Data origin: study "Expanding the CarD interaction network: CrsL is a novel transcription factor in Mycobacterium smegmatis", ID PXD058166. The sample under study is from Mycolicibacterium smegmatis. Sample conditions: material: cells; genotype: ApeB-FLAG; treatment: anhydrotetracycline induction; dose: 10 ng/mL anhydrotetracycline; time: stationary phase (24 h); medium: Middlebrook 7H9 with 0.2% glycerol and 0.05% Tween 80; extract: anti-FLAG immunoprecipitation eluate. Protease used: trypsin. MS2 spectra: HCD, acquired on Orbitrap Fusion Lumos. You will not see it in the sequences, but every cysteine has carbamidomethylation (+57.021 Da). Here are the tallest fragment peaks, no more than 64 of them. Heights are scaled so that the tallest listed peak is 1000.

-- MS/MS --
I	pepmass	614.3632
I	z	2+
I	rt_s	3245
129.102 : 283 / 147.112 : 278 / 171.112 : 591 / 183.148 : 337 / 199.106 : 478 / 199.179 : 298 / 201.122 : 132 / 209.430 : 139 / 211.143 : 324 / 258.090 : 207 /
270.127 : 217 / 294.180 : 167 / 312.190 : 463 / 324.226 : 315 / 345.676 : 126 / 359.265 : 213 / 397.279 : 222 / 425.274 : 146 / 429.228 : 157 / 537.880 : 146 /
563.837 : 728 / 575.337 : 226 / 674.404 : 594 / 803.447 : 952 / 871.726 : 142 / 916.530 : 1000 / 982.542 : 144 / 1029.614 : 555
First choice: TPLLEVTDLVK
P(correct): 99%
Monoisotopic mass: 1226.7122 Da
Matched intensity: 85%
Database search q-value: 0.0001
Species: Mycolicibacterium smegmatis
Fragment assignments: y1 (147.112) | y3 (359.265) | y5 (575.337) | y6 (674.404) | y7 (803.447) | y8 (916.530) | y9 (1029.614) | y10²⁺ (563.837) | b2 (199.106) | b3 (312.190) | b4 (425.274) | b9 (982.542) | y1-H2O (129.102) | b3-H2O (294.180) | a2 (171.112) | a4 (397.279) | int. PL-CO (183.148) | int. VT (201.122) | int. PL (211.143) | int. PLL (324.226)